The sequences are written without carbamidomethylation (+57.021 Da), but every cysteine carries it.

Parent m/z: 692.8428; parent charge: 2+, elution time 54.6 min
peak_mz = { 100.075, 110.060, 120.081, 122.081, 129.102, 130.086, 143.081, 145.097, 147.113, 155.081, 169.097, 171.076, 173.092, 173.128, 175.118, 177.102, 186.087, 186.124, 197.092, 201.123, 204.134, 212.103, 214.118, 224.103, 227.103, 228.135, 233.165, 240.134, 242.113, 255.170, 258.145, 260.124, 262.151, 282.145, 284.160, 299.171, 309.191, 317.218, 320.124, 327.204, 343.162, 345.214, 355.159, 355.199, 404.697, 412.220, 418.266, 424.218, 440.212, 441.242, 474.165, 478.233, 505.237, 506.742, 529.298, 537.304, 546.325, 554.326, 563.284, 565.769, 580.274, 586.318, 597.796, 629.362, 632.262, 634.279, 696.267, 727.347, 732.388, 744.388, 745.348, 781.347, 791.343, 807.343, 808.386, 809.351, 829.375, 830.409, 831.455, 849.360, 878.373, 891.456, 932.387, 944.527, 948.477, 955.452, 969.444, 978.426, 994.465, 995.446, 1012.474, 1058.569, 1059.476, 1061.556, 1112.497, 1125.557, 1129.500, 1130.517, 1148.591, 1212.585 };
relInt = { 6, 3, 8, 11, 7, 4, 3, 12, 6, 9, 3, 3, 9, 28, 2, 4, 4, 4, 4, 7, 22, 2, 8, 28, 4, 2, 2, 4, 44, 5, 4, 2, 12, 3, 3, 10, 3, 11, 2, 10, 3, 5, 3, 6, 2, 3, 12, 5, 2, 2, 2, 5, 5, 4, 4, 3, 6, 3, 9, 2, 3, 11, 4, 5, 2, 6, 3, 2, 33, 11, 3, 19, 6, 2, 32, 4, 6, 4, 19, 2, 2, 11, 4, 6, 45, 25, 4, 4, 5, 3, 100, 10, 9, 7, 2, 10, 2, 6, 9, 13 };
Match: ATSLGFDM[+15.9949]QTLGK
Confidence: very strong
Modified residues: oxidation on M8 | Precursor error: +0.5 ppm | Share of listed intensity explained: 60% | Backbone bonds with an ion: 10 of 12 | Taxon: Pisum sativum | Observed mass: 1383.671 Da | Order not shown by the fragments: A1-T2, D7-M8
Explained peaks:
- y1, 147.113
- y2, 204.134
- y3, 317.218
- y4, 418.266
- y5, 546.325
- y7, 808.386
- y7++, 404.697
- y8, 955.452
- y8++, 478.233
- y9, 1012.474
- y9++, 506.742
- y10, 1125.557
- y10++, 563.284
- y11, 1212.585
- b2, 173.092
- b3, 260.124
- y1-H2O, 129.102
- y1-NH3, 130.086
- y2-H2O, 186.124
- y5-NH3, 529.298
- y6-CH4SO, 629.362
- y7-CH4SO, 744.388
- y8-CH4SO, 891.456
- y9-CH4SO, 948.477
- y9-H2O, 994.465
- y9-NH3, 995.446
- y10-CH4SO, 1061.556
- y11-CH4SO, 1148.591
- y11-H2O++, 597.796
- b2-H2O, 155.081
- b3-H2O, 242.113
- b4-H2O, 355.199
- b5-H2O, 412.220
- a2, 145.097
- int(SL-CO), 173.128
- int(SL), 201.123
- int(SLG-H2O), 240.134
- int(SLG), 258.145
- int(GFD), 320.124
- Imm-F, 120.081
Further peaks fit a co-eluting peptide: AAALNIVPTSTGAAK, charge 2, m/z 692.89; its peaks: b2 143.081, b3 214.118, b4 327.204, b5 441.242, b6 554.326, y8 732.388, y9 831.455

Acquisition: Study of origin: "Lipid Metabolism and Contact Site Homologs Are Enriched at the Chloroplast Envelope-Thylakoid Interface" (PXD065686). The material is from Lathyrus oleraceus. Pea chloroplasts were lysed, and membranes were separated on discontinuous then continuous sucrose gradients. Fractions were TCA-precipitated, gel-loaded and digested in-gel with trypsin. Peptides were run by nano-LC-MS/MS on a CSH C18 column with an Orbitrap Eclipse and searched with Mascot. Sample details: material: chloroplast membrane fraction; extract: sucrose gradient membrane fraction, in-gel tryptic digest. Proteins were digested with trypsin. Analysis was carried out on Orbitrap Eclipse.